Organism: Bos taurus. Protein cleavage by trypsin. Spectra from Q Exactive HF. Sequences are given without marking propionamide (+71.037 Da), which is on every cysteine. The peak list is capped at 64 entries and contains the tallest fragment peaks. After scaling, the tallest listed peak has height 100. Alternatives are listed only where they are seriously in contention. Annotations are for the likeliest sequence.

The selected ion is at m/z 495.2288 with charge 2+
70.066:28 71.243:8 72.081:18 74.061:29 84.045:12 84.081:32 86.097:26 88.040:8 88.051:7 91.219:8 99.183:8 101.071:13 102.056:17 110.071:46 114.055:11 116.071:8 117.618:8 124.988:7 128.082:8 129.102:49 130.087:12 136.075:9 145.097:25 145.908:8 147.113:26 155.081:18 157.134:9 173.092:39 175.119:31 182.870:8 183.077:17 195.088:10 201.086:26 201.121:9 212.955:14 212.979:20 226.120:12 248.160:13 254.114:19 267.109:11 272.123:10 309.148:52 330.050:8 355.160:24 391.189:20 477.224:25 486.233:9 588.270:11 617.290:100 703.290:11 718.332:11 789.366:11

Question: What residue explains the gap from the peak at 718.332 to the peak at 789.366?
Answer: The gap comes to 71.034. The residue that fits is alanine (A), residue mass 71.037.

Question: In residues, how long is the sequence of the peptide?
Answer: It has 9 residues.

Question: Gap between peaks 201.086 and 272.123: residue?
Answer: Difference 71.037, in line with alanine (A) (residue mass 71.037).

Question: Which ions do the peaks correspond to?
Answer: y1 +R = 175.119 | y3 +TD = 391.189 | y5 +PE = 617.290 | y5 2+ = 309.148 | y6 +T = 718.332 | y7 +A = 789.366 | b2 +EA = 201.086 | b3 +A = 272.123 | b2-H2O = 183.077 | b3-H2O = 254.114 | b4-H2O = 355.160 | a1 = 102.056 | a2 = 173.092 | precursor-H2O 2+ = 486.233 | Imm-P = 70.066 | Imm-T = 74.061 | Imm-E-H2O = 84.045 | Imm-D = 88.040

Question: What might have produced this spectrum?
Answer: EAATPETDR, very strong

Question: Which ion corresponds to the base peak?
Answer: For m/z 617.290, the assignment is y5: the last 5 residues (PETDR), charge 1+.

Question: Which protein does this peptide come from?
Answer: Capping protein inhibiting regulator of actin dynamics (CRACD, F1MW73), residues 593 to 601.

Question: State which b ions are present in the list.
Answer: b2 and b3.

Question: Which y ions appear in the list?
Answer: y1, y3, y5, y6 and y7.